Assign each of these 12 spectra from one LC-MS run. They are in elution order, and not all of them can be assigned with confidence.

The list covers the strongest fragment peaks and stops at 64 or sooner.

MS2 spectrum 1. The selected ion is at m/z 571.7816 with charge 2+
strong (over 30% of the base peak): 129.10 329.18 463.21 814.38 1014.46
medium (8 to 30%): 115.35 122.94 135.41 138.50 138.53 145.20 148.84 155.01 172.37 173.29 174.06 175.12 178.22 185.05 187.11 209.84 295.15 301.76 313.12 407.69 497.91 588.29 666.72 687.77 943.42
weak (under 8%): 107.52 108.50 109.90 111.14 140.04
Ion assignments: y(1)+ +R 175.12, y(4)+ +H[Oxidation]IM[Oxidation] 588.29, y(6)+ +PE 814.38, y(6)++ 407.69, y(7)+ +E 943.42, y(8)+ +A 1014.46, b(3)+ +KAE 329.18, y(7)-H2O++ 463.21
Proposed sequence: KAEPEH[Oxidation]IM[Oxidation]R 0.70

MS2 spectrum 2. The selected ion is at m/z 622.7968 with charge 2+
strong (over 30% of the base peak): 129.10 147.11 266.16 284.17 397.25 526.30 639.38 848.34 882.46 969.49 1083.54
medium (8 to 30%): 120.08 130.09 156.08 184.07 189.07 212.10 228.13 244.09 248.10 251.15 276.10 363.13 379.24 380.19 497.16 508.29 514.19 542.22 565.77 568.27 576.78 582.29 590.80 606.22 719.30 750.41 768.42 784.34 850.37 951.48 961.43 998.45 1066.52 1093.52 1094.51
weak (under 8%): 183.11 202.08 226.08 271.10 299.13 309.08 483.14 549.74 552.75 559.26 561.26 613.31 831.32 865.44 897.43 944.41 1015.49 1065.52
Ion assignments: no assignments
Proposed sequence: unassigned

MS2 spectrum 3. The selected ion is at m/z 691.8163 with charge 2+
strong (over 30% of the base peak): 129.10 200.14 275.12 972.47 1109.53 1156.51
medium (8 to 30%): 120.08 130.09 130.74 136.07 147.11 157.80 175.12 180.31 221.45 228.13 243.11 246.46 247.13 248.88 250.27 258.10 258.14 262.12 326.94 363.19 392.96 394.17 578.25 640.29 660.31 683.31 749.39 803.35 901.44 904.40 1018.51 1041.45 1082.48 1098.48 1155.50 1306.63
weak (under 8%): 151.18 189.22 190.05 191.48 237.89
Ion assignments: no assignments
Proposed sequence: not identified

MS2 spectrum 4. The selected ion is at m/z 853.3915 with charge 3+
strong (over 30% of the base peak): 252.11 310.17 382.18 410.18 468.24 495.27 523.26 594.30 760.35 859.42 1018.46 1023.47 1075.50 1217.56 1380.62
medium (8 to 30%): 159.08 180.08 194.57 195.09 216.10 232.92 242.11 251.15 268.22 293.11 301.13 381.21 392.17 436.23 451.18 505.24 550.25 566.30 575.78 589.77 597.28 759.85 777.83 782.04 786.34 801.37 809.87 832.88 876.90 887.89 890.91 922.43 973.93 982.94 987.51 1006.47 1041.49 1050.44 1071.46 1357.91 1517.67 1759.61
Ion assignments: y(2)+ +YK 310.17, y(3)+ +A 381.21, y(4)+ +S 468.24, y(5)+ +E 597.28, y(6)+ +Y 760.35, y(7)+ +V 859.42, y(8)+ +K 987.51, y(10)+ +DD 1217.56, y(11)+ +Y 1380.62, y(12)+ +H 1517.67, y(13)++ +T 809.87, y(17)++ 982.94, y(18)++ +A 1018.46, b(2)+ +SA 159.08, b(3)+ +G 216.10, b(5)+ +GH 410.18, b(6)+ +L 523.26, b(7)+ +A 594.30, b(12)+ 1041.49, b(13)++ +H 589.77, b(16)++ +YDD 786.34, y(17)-H2O++ 973.93, b(5)-H2O+ 392.17, b(6)-H2O+ 505.24, b(11)-H2O+ 922.43, b(12)-H2O+ 1023.47, b(18)-H2O++ 890.91, a(5)+ 382.18, a(6)+ 495.27, a(7)+ 566.30, int. GH 195.09, int. HL 251.15, int. GGH 252.11, int. YE 293.11, int. HY 301.13, int. YESA 451.18
Proposed sequence: SAGGHLASTASTHYDDKVYESAYK 0.99

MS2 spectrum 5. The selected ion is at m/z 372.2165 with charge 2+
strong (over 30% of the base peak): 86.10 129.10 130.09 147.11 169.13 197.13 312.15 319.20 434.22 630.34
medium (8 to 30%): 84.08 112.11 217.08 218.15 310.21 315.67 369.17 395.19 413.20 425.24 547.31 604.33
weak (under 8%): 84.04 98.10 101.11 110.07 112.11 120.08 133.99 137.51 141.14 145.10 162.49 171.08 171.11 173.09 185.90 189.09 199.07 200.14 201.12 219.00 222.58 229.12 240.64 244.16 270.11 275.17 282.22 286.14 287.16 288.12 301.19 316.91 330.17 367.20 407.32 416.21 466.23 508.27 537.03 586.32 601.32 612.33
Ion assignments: y(1)+ +K 147.11, y(2)+ +A 218.15, y(3)+ +T 319.20, y(4)+ +D 434.22, y(5)+ +L 547.31, y(6)+ +G 604.33, b(2)+ +[Delta:H(2)C(2)]-IG 197.13, b(3)+ +L 310.21, b(4)+ +D 425.24, y(1)-H2O+ 129.10, y(1)-NH3+ 130.09, y(2)-H2O+ 200.14, y(2)-NH3+ 201.12, y(3)-H2O+ 301.19, y(4)-H2O+ 416.21, y(6)-H2O+ 586.32, b(5)-H2O+ 508.27, a(1)+ 112.11, a(2)+ 169.13, a(3)+ 282.22, int. TA-CO 145.10, int. GL 171.11, int. TA 173.09, int. DT-CO 189.09, int. DT-H2O 199.07, int. DT 217.08, int. LD 229.12, int. DTA-H2O 270.11, int. GLD 286.14, int. DTA 288.12, int. LDT-H2O 312.15, int. LDT 330.17, immonium K-NH3 84.08, immonium L/I 86.10, immonium K 101.11
Proposed sequence: [Delta:H(2)C(2)]-IGLDTAK 0.85

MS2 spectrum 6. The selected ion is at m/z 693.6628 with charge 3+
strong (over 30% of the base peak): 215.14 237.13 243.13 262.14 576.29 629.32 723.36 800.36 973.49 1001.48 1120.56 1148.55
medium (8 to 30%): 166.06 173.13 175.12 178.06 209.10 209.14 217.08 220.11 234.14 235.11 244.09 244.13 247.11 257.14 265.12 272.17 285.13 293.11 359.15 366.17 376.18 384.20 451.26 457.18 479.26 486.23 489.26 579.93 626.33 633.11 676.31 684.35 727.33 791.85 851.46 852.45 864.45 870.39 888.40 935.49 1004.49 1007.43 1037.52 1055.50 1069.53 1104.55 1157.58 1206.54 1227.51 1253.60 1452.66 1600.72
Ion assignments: y(2)+ +DK 262.14, y(3)+ +N 376.18, y(4)+ +L 489.26, y(5)+ +S 576.29, y(6)+ +F 723.36, y(7)+ +K 851.46, y(9)+ +GE 1037.52, y(13)+ 1452.66, y(14)++ +F 800.36, b(2)+ +IE 243.13, b(4)+ +VH 479.26, b(5)+ +F 626.33, b(11)+ 1227.51, y(2)-H2O+ 244.13, y(3)-NH3+ 359.15, y(14)-NH3++ 791.85, a(2)+ 215.14, a(4)+ 451.26, int. EVH 366.17, int. VHF 384.20, int. HFGD 457.18
Proposed sequence: IEVHFGDENGEKFSLNDK isolated at M+1 0.99

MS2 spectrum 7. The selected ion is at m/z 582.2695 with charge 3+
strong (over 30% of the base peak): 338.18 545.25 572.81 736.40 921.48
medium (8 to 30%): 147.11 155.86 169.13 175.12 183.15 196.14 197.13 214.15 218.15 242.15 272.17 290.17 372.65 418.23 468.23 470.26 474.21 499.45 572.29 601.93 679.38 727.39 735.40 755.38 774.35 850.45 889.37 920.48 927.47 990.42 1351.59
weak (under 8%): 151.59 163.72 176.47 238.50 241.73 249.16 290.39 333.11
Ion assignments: y(1)+ +R 175.12, y(2)+ +P 272.17, y(4)+ +NW 572.29, y(6)+ +SD 774.35, y(7)+ +D 889.37, y(8)+ +T 990.42, b(3)+ +RW[Oxidation]D 474.21, b(4)+ +A 545.25, b(6)+ +PI 755.38, a(6)+ 727.39
Proposed sequence: RW[Oxidation]DAPITDSDNWPR 0.70

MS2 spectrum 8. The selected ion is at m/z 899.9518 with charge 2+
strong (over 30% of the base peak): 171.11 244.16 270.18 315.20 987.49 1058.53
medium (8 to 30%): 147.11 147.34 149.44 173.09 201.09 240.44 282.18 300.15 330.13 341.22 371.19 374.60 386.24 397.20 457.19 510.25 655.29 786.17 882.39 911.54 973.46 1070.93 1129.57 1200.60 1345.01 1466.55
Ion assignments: y(1)+ +K 147.11, y(2)+ +P 244.16, y(3)+ +A 315.20, y(4)+ +A 386.24, y(9)+ 987.49, y(10)+ +A 1058.53, y(11)+ +A 1129.57, y(12)+ +A 1200.60, b(2)+ +AV 171.11, b(3)+ +V 270.18, b(4)+ +A 341.22, int. AT 173.09, int. AE 201.09, int. VAE 300.15, int. AEE 330.13, int. VEAA 371.19
Proposed sequence: AVVAEEAAATEE[Methyl]VEAAPK 0.30 or AVVAEEAAATE[Methyl]EVEAAPK 0.30 or AVVAEEAAATEEVE[Methyl]AAPK 0.30
Localization is not certain.

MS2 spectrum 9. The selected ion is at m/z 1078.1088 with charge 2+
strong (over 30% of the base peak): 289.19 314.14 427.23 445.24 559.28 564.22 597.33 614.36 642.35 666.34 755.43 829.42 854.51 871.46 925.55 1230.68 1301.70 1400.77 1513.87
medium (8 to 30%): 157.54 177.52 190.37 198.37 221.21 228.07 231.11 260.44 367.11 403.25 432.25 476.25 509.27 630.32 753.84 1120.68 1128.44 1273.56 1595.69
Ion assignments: y(3)+ +AAK 289.19, y(12)+ 1230.68, y(13)+ +A 1301.70, y(14)+ +V 1400.77, y(15)+ +I 1513.87, b(6)+ 642.35, b(7)+ +I 755.43, b(8)+ +V 854.51, b(9)+ +A 925.55, a(6)+ 614.36, int. NAQ 314.14, int. PTFV 445.24, int. PTFVN 559.28
Proposed sequence: KTNAQVIVAPTFVNLQAAAAK 0.90

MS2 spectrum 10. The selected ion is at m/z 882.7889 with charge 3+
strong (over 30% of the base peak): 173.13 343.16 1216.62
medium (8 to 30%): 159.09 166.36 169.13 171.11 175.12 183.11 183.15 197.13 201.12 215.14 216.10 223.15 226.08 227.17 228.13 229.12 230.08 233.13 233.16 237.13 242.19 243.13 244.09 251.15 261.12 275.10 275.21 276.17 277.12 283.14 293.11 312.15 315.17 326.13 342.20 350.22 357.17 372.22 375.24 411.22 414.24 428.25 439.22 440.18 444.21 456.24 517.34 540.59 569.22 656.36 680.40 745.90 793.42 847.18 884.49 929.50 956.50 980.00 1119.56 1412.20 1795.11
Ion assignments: y(2)+ +KK 275.21, y(4)+ +EL 517.34, y(5)+ +Y 680.40, y(7)+ +FE 956.50, y(8)+ +Y 1119.56, y(9)+ +P 1216.62, b(2)+ +IN 228.13, b(3)+ +D 343.16, b(4)+ +I 456.24, b(3)-NH3+ 326.13, b(4)-NH3+ 439.22, a(3)+ 315.17, a(4)+ 428.25, int. DIL 342.20, int. FKV 375.24, int. YFE 440.18, int. FEYE 569.22
Proposed sequence: INDILFKVN[Deamidated]GVDTPYFEYELKK 0.90

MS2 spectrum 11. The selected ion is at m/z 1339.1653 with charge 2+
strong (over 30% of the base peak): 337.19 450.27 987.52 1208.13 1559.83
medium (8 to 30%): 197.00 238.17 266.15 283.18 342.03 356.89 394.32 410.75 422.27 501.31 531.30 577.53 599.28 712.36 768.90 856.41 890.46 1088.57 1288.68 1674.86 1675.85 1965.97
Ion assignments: y(5)+ 501.31, y(8)+ +PYE 890.46, y(9)+ +P 987.52, y(10)+ +T 1088.57, y(12)+ +TV 1288.68, y(15)+ +GTI 1559.83, y(16)+ +N[Deamidated] 1674.86, y(18)+ +YQ 1965.97, y(23)++ 1208.13, b(6)+ 599.28, b(7)+ +I 712.36, int. PPA 266.15, int. PPAA 337.19, int. PPAAI 450.27, y(16)+ iso1 1675.85
Proposed sequence: DFPPAAIYQN[Deamidated]GTITVTPPYEGAVVR 0.90

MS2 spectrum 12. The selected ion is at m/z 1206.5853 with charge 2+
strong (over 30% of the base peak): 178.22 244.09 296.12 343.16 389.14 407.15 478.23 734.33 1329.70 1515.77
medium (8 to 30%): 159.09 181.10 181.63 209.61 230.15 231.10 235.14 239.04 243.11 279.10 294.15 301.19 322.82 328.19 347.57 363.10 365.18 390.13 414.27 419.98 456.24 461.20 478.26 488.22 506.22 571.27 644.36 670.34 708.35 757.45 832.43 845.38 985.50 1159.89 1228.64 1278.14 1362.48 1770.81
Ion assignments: y(2)+ +M[Oxidation]K 294.15, y(3)+ +A 365.18, y(4)+ +L 478.26, y(6)+ +TE 708.35, b(2)+ +YN[Deamidated] 279.10, b(3)+ +Q 407.15, b(4)+ +V 506.22, b(6)+ +ID 734.33, y(2)-CH4SO+ 230.15, y(3)-CH4SO+ 301.19, y(4)-CH4SO+ 414.27, y(6)-CH4SO+ 644.36, y(7)-CH4SO+ 757.45, y(13)-CH4SO+ 1329.70, y(14)-CH4SO+ 1515.77, b(3)-H2O+ 389.14, b(3)-NH3+ 390.13, b(4)-H2O+ 488.22, a(4)+ 478.23, int. VID 328.19, int. N[Deamidated]QV 343.16, int. N[Deamidated]QVI 456.24, int. ELAM[Oxidation] 461.20, immonium W 159.09
Proposed sequence: YN[Deamidated]QVIDVWTSANAQLTELAM[Oxidation]K 0.85

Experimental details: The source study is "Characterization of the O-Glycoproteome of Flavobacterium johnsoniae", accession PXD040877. Species sampled: Flavobacterium johnsoniae UW101. Experimental condition: strain: UW101; material: soluble fraction; extract: SDS-PAGE gel bands, trypsin digest. Enzymatic digestion was performed using trypsin. Acquisition was done on Orbitrap Fusion Lumos.